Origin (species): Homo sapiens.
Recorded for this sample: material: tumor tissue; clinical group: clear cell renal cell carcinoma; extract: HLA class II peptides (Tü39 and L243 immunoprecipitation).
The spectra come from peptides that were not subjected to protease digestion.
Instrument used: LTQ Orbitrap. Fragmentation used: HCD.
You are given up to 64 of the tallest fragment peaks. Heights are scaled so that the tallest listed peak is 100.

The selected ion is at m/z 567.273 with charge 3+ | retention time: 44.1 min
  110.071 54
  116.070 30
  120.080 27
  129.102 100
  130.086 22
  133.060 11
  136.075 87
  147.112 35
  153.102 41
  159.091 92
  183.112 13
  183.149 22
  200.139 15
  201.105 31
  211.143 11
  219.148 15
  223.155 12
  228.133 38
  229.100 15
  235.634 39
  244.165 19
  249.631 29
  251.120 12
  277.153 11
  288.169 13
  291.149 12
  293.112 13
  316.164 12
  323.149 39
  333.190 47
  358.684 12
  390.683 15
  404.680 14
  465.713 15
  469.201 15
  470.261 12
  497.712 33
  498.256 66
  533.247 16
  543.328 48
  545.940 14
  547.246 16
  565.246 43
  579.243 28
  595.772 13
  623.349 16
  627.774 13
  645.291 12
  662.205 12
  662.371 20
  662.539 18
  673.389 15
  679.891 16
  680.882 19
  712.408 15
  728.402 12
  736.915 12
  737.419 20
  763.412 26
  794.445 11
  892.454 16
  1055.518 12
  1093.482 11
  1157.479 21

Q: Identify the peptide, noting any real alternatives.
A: GRFHM[Oxidation]YEGYPLWK - very strong

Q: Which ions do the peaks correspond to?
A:
110.071 → Imm-H
120.080 → Imm-F
129.102 → y1-H2O
130.086 → y1-NH3
136.075 → Imm-Y
147.112 → y1
159.091 → Imm-W
183.149 → int(PL-CO)
211.143 → int(PL)
249.631 → b4 2+
293.112 → int(YE)
316.164 → y2-NH3
323.149 → b5 2+
333.190 → y2
404.680 → b6 2+
469.201 → b7 2+
470.261 → a4
497.712 → b8 2+
498.256 → b4
543.328 → y4
545.940 → parent-CH4SO 3+
579.243 → b9 2+
627.774 → b10 2+
645.291 → b5
763.412 → y6
892.454 → y7
1055.518 → y8
1093.482 → b9-CH4SO
1157.479 → b9

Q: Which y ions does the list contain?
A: y1, y2, y4, y6, y7 and y8.

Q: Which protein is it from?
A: Purine nucleoside phosphorylase (PNP, P00491), residues 83 to 95.